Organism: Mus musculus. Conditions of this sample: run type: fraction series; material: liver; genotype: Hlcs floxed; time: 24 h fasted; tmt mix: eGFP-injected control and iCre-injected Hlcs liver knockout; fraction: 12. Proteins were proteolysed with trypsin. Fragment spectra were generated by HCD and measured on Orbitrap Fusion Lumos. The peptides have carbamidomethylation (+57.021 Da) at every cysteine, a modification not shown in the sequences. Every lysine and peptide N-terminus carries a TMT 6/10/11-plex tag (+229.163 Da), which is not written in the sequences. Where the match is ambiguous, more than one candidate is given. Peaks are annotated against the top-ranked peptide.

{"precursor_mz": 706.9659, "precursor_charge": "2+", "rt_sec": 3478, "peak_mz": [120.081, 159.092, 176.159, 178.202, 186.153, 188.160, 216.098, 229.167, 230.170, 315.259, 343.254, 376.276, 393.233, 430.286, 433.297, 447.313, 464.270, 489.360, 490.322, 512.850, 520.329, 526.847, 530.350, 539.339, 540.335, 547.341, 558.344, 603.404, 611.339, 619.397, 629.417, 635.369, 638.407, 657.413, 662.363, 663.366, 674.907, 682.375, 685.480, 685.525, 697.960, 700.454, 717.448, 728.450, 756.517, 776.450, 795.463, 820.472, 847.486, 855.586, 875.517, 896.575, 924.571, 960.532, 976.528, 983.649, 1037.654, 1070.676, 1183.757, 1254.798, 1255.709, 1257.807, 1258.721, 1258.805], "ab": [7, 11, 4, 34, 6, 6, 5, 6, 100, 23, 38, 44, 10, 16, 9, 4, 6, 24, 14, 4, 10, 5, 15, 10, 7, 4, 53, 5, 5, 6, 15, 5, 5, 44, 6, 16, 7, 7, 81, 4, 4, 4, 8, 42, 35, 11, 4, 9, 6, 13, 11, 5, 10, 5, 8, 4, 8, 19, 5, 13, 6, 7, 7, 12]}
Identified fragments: [(216.098, "internal-SQ"), (230.170, "tag ion"), (315.259, "a1+"), (343.254, "b1+"), (376.276, "y1+"), (430.286, "b2+"), (489.360, "y2+"), (530.350, "a3+"), (540.335, "b3-H2O+"), (558.344, "b3+"), (629.417, "a4+"), (657.413, "b4+"), (685.480, "y4+"), (697.960, "prec-H2O++"), (700.454, "a5+"), (728.450, "b5+"), (756.517, "y5+"), (855.586, "y6+"), (896.575, "a7+"), (924.571, "b7+"), (983.649, "y7+"), (1037.654, "b8+"), (1070.676, "y8+")]
Candidate: LSQVAPVLK, confident
Modified residues: only the fixed ones
Monoisotopic mass: 1411.9168 Da
Precursor mass error: +0.3 ppm
Matched intensity: 65%
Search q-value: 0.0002
Source protein: Cysteine sulfinic acid decarboxylase (Csad, Q9DBE0)
Order not fixed by the main ion series: P6-V7